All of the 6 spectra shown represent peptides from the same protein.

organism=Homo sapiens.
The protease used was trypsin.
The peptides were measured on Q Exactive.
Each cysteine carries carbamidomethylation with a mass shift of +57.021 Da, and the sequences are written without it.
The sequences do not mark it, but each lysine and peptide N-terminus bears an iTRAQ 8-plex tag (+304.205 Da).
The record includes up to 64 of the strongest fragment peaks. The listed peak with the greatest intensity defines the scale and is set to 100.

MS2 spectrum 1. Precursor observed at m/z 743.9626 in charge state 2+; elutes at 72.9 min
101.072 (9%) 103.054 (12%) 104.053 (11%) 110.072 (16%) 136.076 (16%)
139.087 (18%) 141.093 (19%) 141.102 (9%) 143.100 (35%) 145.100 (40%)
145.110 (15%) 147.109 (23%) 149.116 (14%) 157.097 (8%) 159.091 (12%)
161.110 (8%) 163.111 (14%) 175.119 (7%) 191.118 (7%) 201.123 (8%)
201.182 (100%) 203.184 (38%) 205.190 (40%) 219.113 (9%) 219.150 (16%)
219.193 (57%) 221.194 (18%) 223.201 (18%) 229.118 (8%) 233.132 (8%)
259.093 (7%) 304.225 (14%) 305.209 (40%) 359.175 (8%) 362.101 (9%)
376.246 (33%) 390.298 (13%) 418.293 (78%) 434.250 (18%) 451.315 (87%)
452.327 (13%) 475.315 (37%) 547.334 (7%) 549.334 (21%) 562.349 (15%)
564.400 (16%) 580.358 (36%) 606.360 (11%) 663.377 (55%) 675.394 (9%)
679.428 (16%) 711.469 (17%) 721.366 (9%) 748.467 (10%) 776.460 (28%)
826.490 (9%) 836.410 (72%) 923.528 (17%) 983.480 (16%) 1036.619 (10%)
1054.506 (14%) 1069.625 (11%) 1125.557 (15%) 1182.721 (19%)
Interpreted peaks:
- 451.315: y_1+
- 564.400: y_2+
- 711.469: y_3+
- 1069.625: y_6+
- 418.293: b_1+
- 549.334: b_2+
- 663.377: b_3+
- 776.460: b_4+
- 923.528: b_5+
- 1036.619: b_6+
- 390.298: a_1+
- 748.467: a_4+
- 359.175: internal-MNI
- 104.053: imm(M)
- 305.209: whole tag
Match: LMNIFLK
Reliability: secure, 99%
Runners-up: none found

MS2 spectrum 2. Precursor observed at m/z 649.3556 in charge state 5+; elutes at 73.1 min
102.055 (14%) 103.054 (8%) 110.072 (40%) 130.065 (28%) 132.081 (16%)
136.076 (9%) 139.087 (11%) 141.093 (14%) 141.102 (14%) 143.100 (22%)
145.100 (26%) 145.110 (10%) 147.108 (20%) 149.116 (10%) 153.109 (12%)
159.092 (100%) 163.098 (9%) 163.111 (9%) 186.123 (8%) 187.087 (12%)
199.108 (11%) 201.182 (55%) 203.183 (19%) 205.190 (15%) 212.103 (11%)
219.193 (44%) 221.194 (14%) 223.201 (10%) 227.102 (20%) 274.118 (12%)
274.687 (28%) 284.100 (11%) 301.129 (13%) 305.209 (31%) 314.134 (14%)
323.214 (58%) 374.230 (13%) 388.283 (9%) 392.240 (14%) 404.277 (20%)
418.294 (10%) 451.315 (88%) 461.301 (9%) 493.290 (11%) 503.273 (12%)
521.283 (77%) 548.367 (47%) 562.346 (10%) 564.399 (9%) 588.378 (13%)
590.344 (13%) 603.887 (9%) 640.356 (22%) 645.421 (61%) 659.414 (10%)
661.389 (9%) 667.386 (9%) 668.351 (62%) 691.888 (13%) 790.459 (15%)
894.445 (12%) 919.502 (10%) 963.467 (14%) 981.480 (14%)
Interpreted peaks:
- 451.315: y_1+
- 548.367: y_2+
- 274.687: y_2++
- 645.421: y_3+
- 323.214: y_3++
- 603.887: y_5++
- 392.240: b_1+
- 521.283: b_2+
- 668.351: b_3+
- 894.445: b_5+
- 981.480: b_6+
- 503.273: b_2-H2O+
- 963.467: b_6-H2O+
- 493.290: a_2+
- 640.356: a_3+
- 199.108: internal-PE-CO
- 227.102: internal-PE
- 274.118: internal-SW
- 301.129: internal-WN
- 314.134: internal-PES
- 562.346: internal-KE
- 790.459: internal-EDLK
- 102.055: imm(E)
- 159.092: imm(W)
- 305.209: whole tag
Match: SEFPESWLWNVEDLKEPPK
Reliability: secure, 99%
Runners-up: none found

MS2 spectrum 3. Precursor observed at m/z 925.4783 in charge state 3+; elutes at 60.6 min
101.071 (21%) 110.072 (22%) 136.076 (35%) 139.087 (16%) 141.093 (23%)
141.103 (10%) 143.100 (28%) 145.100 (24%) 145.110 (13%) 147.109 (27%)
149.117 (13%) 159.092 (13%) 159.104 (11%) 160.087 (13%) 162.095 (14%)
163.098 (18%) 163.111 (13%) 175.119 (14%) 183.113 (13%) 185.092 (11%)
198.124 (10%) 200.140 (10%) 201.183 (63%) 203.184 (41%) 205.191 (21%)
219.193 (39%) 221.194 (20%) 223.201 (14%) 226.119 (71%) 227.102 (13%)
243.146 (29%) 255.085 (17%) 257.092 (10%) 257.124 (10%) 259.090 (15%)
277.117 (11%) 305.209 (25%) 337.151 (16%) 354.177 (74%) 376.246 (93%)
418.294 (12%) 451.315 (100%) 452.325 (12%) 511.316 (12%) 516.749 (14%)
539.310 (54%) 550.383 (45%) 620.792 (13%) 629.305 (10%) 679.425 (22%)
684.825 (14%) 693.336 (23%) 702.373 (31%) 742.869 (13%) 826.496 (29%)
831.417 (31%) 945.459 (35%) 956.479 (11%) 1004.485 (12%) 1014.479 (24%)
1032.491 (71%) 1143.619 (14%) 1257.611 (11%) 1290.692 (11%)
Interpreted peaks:
- 451.315: y_1+
- 550.383: y_2+
- 679.425: y_3+
- 826.496: y_4+
- 1143.619: y_7+
- 1290.692: y_8+
- 376.246: b_1+
- 539.310: b_2+
- 702.373: b_3+
- 831.417: b_4+
- 945.459: b_5+
- 1032.491: b_6+
- 1257.611: b_8+
- 1014.479: b_6-H2O+
- 511.316: a_2+
- 354.177: internal-PQQ
- 101.071: imm(Q)
- 136.076: imm(Y)
Match: AYYENSPQQVFSTEFEVK
Reliability: secure, 99%
Runners-up: none found

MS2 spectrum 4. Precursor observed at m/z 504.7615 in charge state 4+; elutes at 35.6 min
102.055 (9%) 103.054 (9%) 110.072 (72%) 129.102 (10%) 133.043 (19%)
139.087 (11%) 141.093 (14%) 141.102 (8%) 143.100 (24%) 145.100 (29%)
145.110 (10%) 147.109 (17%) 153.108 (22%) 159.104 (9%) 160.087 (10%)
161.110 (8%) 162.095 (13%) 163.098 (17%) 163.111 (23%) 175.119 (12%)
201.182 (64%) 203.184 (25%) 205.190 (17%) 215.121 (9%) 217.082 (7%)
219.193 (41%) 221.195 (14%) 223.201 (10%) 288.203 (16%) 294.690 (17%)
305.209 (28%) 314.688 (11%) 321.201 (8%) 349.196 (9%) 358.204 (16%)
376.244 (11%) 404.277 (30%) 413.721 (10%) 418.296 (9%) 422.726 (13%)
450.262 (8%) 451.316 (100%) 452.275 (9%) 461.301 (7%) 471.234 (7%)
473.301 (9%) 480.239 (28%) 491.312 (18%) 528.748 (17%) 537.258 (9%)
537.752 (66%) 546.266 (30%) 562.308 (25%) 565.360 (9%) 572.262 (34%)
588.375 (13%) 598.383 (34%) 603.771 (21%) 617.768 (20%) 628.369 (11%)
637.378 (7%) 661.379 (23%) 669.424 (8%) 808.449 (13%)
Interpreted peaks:
- 451.316: y_1+
- 598.383: y_2+
- 669.424: y_3+
- 404.277: b_1+
- 491.312: b_2+
- 628.369: b_3+
- 314.688: b_3++
- 358.204: b_4++
- 422.726: b_5++
- 480.239: b_6++
- 537.752: b_7++
- 617.768: b_8++
- 473.301: b_2-H2O+
- 349.196: b_4-H2O++
- 413.721: b_5-H2O++
- 471.234: b_6-H2O++
- 528.748: b_7-H2O++
- 102.055: imm(E)
- 110.072: imm(H)
- 133.043: imm(C(cam))
- 305.209: whole tag
Match: VSHSEDDCLAFK
Reliability: secure, 99%
Runners-up: none found

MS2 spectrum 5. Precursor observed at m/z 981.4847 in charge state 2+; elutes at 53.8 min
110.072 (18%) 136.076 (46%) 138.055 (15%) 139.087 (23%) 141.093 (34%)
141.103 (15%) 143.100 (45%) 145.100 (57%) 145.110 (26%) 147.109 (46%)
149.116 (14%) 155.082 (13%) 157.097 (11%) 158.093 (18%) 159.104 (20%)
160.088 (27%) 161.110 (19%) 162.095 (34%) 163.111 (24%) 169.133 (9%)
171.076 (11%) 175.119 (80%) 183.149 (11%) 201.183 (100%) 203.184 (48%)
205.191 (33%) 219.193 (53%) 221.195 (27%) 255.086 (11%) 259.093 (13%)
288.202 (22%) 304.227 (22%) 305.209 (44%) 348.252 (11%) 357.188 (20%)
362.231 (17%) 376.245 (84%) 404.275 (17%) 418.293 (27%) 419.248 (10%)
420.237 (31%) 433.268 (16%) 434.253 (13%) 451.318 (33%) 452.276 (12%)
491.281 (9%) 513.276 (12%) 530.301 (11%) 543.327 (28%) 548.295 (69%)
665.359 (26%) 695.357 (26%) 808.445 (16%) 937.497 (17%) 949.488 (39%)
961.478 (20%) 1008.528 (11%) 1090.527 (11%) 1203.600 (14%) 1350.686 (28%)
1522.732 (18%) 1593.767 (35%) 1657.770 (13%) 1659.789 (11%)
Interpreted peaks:
- 175.119: y_1+
- 530.301: y_4+
- 376.245: b_1+
- 433.268: b_2+
- 548.295: b_3+
- 695.357: b_4+
- 808.445: b_5+
- 937.497: b_6+
- 1008.528: b_7+
- 1659.789: b_12+
- 158.093: y_1-NH3+
- 513.276: y_4-NH3+
- 961.478: y_8-CH4SO+
- 1090.527: y_9-CH4SO+
- 1203.600: y_10-CH4SO+
- 348.252: a_1+
- 949.488: p-CH4SO++
- 136.076: imm(Y)
- 305.209: whole tag
Match: AGDFLEANYM[Oxidation]NLQR
Reliability: secure, 99%
Runners-up: none found

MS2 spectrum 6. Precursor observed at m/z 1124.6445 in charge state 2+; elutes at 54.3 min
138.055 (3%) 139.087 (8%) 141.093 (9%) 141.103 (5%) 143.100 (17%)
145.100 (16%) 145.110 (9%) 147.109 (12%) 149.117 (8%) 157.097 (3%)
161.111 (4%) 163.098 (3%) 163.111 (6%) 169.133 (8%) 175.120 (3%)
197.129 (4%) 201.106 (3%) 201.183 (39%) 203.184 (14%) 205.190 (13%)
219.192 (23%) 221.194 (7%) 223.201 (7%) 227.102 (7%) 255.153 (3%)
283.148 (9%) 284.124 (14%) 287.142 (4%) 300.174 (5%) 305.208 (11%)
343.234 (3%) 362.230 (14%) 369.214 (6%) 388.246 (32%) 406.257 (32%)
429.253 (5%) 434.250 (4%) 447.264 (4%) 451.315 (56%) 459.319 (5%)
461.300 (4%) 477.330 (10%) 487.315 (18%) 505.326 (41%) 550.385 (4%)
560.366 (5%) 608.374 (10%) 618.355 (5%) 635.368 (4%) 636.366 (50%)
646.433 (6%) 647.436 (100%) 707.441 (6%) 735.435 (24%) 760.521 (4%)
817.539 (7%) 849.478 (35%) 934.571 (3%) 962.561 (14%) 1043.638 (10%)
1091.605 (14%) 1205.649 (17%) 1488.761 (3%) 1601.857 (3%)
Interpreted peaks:
- 451.315: y_1+
- 550.385: y_2+
- 647.436: y_3+
- 760.521: y_4+
- 817.539: y_5+
- 1043.638: y_7+
- 406.257: b_1+
- 505.326: b_2+
- 636.366: b_3+
- 735.435: b_4+
- 849.478: b_5+
- 962.561: b_6+
- 1091.605: b_7+
- 1205.649: b_8+
- 1488.761: b_11+
- 1601.857: b_12+
- 487.315: b_2-H2O+
- 618.355: b_3-H2O+
- 477.330: a_2+
- 608.374: a_3+
- 707.441: a_4+
- 934.571: a_6+
- 169.133: internal-PV-CO
- 197.129: internal-PV
- 227.102: internal-PE
- 284.124: internal-PEG
Match: TVMVNIENPEGIPVK
Reliability: secure, 99%
Runners-up: none found

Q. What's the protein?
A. Complement C3 (C3, P01024).